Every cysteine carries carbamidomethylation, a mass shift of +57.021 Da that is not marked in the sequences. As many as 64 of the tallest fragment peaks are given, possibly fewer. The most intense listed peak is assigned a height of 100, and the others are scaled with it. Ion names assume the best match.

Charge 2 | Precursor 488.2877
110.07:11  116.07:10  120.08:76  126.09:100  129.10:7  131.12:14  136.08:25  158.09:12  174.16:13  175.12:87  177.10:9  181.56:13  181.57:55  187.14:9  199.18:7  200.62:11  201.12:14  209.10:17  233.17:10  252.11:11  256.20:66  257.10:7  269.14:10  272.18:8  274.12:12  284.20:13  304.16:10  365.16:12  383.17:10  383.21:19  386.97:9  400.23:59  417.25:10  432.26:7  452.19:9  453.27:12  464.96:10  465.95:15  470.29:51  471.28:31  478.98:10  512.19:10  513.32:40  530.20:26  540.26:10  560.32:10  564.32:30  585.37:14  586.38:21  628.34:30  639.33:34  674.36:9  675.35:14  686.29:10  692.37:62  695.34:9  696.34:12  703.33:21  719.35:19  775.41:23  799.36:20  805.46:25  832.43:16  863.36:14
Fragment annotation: 175.12 -> y1 +R; 304.16 -> y2 +E; 417.25 -> y3 +I; 564.32 -> y4 +F; 692.37 -> y5 +Q; 805.46 -> y6 +L; 284.20 -> b2 +K[Acetyl]L; 158.09 -> y1-17; 674.36 -> y5-18; 675.35 -> y5-17; 256.20 -> a2; 120.08 -> imm. F; 126.09 -> imm. K(ac)-17
Best match: K[Acetyl]LQFIER [99%]
Elemental formula: C45H74N12O12 | Theoretical neutral mass: 974.5549 Da | Taxon: Saccharomyces cerevisiae | Neutral mass: 974.561 Da | Residues the ladder does not order: none

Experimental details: This sample is of Saccharomyces cerevisiae origin. Protease used: trypsin. Instrument: Orbitrap Eclipse; fragmentation: HCD.